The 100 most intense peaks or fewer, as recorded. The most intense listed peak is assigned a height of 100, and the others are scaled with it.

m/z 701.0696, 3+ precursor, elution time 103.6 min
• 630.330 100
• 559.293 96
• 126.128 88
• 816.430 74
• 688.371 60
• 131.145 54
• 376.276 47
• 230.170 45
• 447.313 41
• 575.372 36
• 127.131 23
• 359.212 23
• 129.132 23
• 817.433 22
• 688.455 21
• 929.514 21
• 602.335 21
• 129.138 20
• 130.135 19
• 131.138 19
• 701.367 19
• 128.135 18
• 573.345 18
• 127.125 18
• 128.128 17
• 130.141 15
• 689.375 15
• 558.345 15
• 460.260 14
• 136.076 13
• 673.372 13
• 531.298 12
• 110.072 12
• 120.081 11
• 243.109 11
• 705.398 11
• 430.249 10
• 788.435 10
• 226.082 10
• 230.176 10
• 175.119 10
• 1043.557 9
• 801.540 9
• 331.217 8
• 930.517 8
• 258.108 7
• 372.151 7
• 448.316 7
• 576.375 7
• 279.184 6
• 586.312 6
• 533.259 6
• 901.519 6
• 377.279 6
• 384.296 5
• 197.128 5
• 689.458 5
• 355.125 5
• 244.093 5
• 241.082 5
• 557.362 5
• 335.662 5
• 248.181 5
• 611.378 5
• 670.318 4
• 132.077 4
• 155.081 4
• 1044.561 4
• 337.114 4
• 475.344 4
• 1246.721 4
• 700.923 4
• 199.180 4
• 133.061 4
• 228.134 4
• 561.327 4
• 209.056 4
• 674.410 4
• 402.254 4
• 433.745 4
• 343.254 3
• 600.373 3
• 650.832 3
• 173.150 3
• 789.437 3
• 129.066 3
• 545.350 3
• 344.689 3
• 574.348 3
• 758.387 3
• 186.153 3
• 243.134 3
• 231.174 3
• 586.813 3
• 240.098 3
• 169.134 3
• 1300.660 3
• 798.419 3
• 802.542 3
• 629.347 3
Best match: (tmt)-ETLDQINQELIQAK(tmt) [99%]
Theoretical neutral mass: 2100.1832 Da | Intensity explained: 63% | Bonds covered: 12 of 13 | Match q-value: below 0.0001 | From protein: E3 ubiquitin-protein ligase RNF213 (RNF213, Q63HN8) | Protein's organism: Homo sapiens | Neutral mass: 2100.187 Da | Residues whose order the peaks leave open: Q8-E9
Marked peaks:
mz,ion
376.276,y1
447.313,y2
575.372,y3
688.455,y4
801.540,y5
359.212,b1
460.260,b2
573.345,b3
688.371,b4
816.430,b5
929.514,b6
1043.557,b7
1300.660,b9
557.362,y3-H2O
558.345,y3-NH3
798.419,b5-H2O
331.217,a1
545.350,a3
788.435,a5
901.519,a6
372.151,internal NQE
230.170,whole tag
126.128,reporter
127.125,reporter
127.131,reporter
128.128,reporter
128.135,reporter
129.132,reporter
129.138,reporter
130.135,reporter
130.141,reporter
131.138,reporter
131.145,reporter
231.174,whole tag 13C
377.279,y1 13C
448.316,y2 13C
574.348,b3 13C
576.375,y3 13C
689.375,b4 13C
689.458,y4 13C
789.437,a5 13C
802.542,y5 13C
817.433,b5 13C
930.517,b6 13C
1044.561,b7 13C

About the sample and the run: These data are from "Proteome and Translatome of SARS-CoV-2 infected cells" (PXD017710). The sample under study is from Homo sapiens. Sample details: run type: fraction series; material: cells; fraction: 4. Enzyme: trypsin. The instrument in this experiment was Q Exactive HF; ions were fragmented by HCD.